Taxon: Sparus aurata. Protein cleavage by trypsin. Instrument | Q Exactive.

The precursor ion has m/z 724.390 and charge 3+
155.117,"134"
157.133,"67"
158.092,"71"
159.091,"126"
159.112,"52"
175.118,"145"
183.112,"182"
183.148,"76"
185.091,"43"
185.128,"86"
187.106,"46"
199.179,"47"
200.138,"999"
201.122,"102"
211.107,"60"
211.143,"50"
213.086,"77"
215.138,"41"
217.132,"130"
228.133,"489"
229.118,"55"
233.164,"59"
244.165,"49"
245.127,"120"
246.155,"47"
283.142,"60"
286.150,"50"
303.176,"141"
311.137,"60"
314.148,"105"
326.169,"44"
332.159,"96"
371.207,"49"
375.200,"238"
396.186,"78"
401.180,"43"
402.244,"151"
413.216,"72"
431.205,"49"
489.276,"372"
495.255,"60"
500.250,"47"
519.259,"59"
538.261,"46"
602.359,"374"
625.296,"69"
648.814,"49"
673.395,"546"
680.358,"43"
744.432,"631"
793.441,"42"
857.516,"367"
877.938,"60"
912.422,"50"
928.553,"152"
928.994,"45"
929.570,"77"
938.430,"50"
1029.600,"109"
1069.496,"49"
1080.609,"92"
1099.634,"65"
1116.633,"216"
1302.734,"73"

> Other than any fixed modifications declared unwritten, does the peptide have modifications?
No, nothing to report.

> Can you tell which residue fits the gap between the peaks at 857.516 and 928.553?
The gap comes to 71.037. The residue that fits is alanine (A), residue mass 71.037.

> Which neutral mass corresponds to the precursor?
In daltons, 2170.148, from (m/z − 1.00728) × 3.

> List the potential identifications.
NIFYSPFSVSTALAALSVGAR (very strong, 99%)

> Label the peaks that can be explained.
y1 (175.12); y2 (246.16); y3 (303.18); y4 (402.24); y5 (489.28); y6 (602.36); y7 (673.40); y8 (744.43); y9 (857.52); y10 (928.55); y11 (1029.60); y12 (1116.63); y14 (1302.73); b2 (228.13); b3 (375.20); b4 (538.26); b5 (625.30); y1-NH3 (158.09); y3-NH3 (286.15); b2-NH3 (211.11); b8-H2O (938.43); a2 (200.14); internal AL-CO (157.13); internal SV-CO (159.11); internal LS-H2O (183.11); internal SP (185.09); internal AL (185.13); internal SV (187.11); internal LS (201.12); internal PF-CO (217.13); internal PF (245.13); internal FY-CO (283.14); internal FY (311.14); internal SPF-H2O (314.15); internal SPF (332.16)